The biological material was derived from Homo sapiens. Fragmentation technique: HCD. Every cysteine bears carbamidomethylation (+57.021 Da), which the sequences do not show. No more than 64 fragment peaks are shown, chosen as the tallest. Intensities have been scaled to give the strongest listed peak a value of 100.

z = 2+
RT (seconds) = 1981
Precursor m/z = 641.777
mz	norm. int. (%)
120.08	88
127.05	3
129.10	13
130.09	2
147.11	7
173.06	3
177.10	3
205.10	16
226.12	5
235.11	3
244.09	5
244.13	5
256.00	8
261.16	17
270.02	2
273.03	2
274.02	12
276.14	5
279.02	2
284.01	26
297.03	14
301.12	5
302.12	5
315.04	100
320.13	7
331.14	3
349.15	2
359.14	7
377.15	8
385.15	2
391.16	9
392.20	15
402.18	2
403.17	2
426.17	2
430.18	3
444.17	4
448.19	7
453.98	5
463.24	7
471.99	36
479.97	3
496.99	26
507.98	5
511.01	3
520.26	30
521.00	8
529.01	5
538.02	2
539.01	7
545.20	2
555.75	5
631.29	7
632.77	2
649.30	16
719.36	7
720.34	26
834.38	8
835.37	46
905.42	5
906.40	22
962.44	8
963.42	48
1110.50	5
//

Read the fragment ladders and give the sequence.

Taking the precursor at m/z 641.777 with its charge of 2+, we get a neutral mass of 1281.539 Da.

y ladder (C-terminus first), start = water + proton (19.018):
y1 147.11: +128.09 = K
y2 261.16: +114.05 = N
y3 392.20: +131.04 = M
y4 463.24: +71.04 = A
y5 520.26: +57.02 = G
y6 649.30: +129.04 = maybe E
y7 720.34: +71.04 = A
y8 835.37: +115.03 = D
y9 906.40: +71.03 = A
y10 963.42: +57.02 = G
y11 1110.50: +147.08 = F
Step from the final y ion to the whole peptide (MH+): 172.05 = a gap (could be D + G, in either order)

b ladder from the N-terminus, baseline proton = 1.007:
b2 173.06: +172.05 = a gap (could be D + G, in either order)
b3 320.13: +147.07 = F
b4 377.15: +57.02 = G
b5 448.19: +71.04 = A

Sequence with mass gaps: <172.05>FGADA<129.04>GAMNK.

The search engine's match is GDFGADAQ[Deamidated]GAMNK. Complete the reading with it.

Gap 172.05 -> GD (172.048)
Gap 129.04 -> Q[Deamidated] (129.043)
Peptide mass: 1281.530 Da (calculated).

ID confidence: 99%
Peak identities: 120.08 is Imm-F; 963.42 is y10; 835.37 is y8; 520.26 is y5; 720.34 is y7; 906.40 is y9; 261.16 is y2; 649.30 is y6; 205.10 is internal FG; 392.20 is y3; 129.10 is y1-H2O; 391.16 is internal DFGA; 377.15 is b4; 147.11 is y1; 448.19 is b5; 359.14 is b4-H2O; 320.13 is b3; 463.24 is y4; 276.14 is internal FGA; 302.12 is b3-H2O; 244.09 is internal GAD; 244.13 is y2-NH3; 555.75 is y11++; 1110.50 is y11; 177.10 is internal FG-CO; 430.18 is b5-H2O; 173.06 is b2; 632.77 is precursor-H2O++; 545.20 is b6-H2O; 130.09 is y1-NH3; 349.15 is a4